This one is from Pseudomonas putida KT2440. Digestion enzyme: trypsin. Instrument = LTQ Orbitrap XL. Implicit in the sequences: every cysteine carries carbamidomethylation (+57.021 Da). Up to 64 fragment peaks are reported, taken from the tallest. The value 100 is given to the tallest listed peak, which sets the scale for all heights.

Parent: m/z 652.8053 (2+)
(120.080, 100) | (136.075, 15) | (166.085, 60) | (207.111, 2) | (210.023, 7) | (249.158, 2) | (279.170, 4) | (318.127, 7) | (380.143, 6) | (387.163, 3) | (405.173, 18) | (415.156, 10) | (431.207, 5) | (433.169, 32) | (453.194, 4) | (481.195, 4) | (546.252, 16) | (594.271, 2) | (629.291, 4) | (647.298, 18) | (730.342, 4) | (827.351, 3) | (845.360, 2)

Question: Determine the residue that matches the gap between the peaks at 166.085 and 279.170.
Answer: The gap comes to 113.085. The residue that fits is leucine or isoleucine (L/I), residue mass 113.084.

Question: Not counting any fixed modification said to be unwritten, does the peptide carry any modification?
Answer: Affirmative: cyclisation to pyroglutamate on the N-terminus.

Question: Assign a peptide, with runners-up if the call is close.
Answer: (pyro)-QSSFLTTDYIF
Estimated probability: 0.99

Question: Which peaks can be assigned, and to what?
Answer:
y1 +F 166.085
y2 +I 279.170
b4 433.169
b5 +L 546.252
b6 +T 647.298
b4-H2O 415.156
b6-H2O 629.291
b7-H2O 730.342
b8-H2O 845.360
a4 405.173
int TTD 318.127
int TDY 380.143
int LTTD 431.207
F immonium 120.080
Y immonium 136.075

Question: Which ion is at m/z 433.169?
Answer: mz=433.169; ion=b4; description=the first 4 residues (QSSF), charge 1+

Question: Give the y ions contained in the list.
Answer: y1 and y2.

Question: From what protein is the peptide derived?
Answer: Glyceraldehyde-3-phosphate dehydrogenase (PP_3443, Q88HB7), residues 529 to 539.

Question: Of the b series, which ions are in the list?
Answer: b4, b5 and b6.